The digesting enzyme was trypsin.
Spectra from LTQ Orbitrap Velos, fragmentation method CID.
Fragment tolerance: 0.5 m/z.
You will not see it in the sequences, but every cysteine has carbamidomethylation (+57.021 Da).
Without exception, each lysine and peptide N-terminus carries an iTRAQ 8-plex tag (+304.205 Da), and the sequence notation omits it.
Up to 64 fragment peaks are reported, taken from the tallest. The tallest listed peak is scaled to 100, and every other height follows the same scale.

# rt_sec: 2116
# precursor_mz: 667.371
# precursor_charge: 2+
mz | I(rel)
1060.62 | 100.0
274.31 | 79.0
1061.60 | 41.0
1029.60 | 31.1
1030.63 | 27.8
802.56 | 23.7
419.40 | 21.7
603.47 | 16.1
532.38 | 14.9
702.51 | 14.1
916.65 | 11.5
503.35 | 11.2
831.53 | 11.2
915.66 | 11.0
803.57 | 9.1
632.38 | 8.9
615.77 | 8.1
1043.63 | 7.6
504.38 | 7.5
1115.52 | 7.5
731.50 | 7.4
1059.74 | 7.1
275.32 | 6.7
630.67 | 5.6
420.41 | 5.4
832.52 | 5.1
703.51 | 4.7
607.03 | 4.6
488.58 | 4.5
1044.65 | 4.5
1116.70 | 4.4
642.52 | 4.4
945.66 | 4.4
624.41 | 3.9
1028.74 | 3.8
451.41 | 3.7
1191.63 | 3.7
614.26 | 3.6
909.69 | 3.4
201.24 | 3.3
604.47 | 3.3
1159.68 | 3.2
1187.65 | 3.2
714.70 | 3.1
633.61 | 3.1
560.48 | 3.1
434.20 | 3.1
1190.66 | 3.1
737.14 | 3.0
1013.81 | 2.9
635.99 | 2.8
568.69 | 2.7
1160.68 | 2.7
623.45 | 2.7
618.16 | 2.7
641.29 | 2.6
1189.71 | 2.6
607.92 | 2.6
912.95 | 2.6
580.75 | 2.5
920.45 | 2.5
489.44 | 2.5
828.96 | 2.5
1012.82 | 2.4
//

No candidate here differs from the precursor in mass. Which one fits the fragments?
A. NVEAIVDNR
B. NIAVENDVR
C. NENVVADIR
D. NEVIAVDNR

B. Matching the b and y ions to the spectrum gives 5 for A, 14 for B, 3 for C and 5 for D.

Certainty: high
Assigned peaks: 274.31 y2, 419.40 b1, 420.41 b1 13C, 503.35 y4, 532.38 b2, 603.47 b3, 604.47 b3 13C, 632.38 y5, 702.51 b4, 703.51 b4 13C, 731.50 y6, 802.56 y7, 803.57 y7 13C, 831.53 b5, 832.52 b5 13C, 915.66 y8, 945.66 b6, 1043.63 b7-17, 1044.65 b7-17 13C, 1060.62 b7, 1061.60 b7 13C, 1159.68 b8, 1160.68 b8 13C